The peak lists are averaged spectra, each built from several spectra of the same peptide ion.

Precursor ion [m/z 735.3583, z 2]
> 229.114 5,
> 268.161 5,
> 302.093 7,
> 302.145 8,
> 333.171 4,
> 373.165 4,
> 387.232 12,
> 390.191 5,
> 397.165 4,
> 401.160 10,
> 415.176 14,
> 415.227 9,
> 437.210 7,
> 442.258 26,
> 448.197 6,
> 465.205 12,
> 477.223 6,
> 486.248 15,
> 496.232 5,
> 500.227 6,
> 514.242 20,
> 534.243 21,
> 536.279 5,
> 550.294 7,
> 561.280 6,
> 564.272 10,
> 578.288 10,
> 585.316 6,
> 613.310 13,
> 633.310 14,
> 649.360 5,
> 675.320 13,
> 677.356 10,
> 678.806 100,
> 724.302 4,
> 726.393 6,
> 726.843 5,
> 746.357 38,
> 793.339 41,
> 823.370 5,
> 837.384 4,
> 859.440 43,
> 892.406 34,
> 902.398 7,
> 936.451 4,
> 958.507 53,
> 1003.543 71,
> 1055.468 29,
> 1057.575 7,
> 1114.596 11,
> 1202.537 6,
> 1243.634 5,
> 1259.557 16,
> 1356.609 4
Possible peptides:
1. LPGFYVC(cam)VGSGGEK: 99%
Modifications: carbamidomethylation on C7
Matched intensity: 48%
Cleavages seen: 11 of 13
Annotation:
> 229.114 5 "?",
> 268.161 5 "b3",
> 302.093 7 "?",
> 302.145 8 "internal-PGF",
> 333.171 4 "y3",
> 373.165 4 "y4-NH3",
> 387.232 12 "a4",
> 390.191 5 "y4",
> 397.165 4 "?",
> 401.160 10 "?",
> 415.176 14 "?",
> 415.227 9 "b4",
> 437.210 7 "?",
> 442.258 26 "?",
> 448.197 6 "?",
> 465.205 12 "internal-PGFY",
> 477.223 6 "y5",
> 486.248 15 "?",
> 496.232 5 "?",
> 500.227 6 "?",
> 514.242 20 "?",
> 534.243 21 "y6",
> 536.279 5 "?",
> 550.294 7 "a5",
> 561.280 6 "?",
> 564.272 10 "internal-PGFYV",
> 578.288 10 "b5",
> 585.316 6 "?",
> 613.310 13 "?",
> 633.310 14 "y7",
> 649.360 5 "a6",
> 675.320 13 "?",
> 677.356 10 "b6",
> 678.806 100 "y13++",
> 724.302 4 "internal-PGFYVC(cam)",
> 726.393 6 "?",
> 726.843 5 "?",
> 746.357 38 "?",
> 793.339 41 "y8",
> 823.370 5 "?",
> 837.384 4 "b7",
> 859.440 43 "?",
> 892.406 34 "y9",
> 902.398 7 "?",
> 936.451 4 "b8",
> 958.507 53 "?",
> 1003.543 71 "?",
> 1055.468 29 "y10",
> 1057.575 7 "?",
> 1114.596 11 "?",
> 1202.537 6 "y11",
> 1243.634 5 "?",
> 1259.557 16 "y12",
> 1356.609 4 "y13"

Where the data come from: The analysed material came from Zea mays. Which fragmentation method? CID.